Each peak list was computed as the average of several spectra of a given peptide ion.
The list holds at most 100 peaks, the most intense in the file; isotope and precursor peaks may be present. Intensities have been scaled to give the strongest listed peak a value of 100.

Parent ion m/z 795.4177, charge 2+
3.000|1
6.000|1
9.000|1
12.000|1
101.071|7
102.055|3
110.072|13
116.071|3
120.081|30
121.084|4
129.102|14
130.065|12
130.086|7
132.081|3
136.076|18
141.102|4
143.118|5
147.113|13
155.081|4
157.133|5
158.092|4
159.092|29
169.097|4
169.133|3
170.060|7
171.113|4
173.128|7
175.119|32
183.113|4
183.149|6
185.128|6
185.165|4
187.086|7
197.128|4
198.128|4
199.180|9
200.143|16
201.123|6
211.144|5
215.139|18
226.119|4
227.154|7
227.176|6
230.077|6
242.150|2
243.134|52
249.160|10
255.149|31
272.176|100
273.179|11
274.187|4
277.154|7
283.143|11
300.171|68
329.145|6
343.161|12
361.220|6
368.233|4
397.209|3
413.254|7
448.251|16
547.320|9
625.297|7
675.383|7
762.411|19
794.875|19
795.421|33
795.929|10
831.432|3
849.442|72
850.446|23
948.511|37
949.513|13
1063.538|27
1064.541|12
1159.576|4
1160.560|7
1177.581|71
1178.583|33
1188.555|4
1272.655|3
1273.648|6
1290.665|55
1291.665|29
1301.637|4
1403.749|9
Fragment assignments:
  101.071 Imm-Q
  158.092 y1-NH3
  159.092 Imm-W
  175.119 y1
  199.180 int LI-CO
  227.176 int LI
  230.077 int ND
  272.176 a2
  273.179 a2+i
  274.187 y2
  300.171 b2
  329.145 int NDV
  343.161 int IND
  361.220 y3
  413.254 b3
  448.251 y4
  547.320 y5
  625.297 b5-NH3
  675.383 y6
  762.411 y7
  795.421 parent²⁺
  795.929 parent²⁺+i
  831.432 y8-H2O
  849.442 y8
  850.446 y8+i
  948.511 y9
  949.513 y9+i
  1063.538 y10
  1064.541 y10+i
  1159.576 y11-H2O
  1160.560 y11-NH3
  1177.581 y11
  1178.583 y11+i
  1272.655 y12-H2O
  1273.648 y12-NH3
  1290.665 y12
  1291.665 y12+i
  1403.749 y13
Assignment: WLINDVSSQVSSVR
P(correct): 99%
Other candidates: none
Molecular formula: C69H112N20O23
Matched intensity: 67%
Bond coverage: 13 of 13
Source protein: Aerotaxis receptor (aer, P50466)
Residues: 255-268

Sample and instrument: Origin (species): Escherichia coli. Fragmentation | HCD.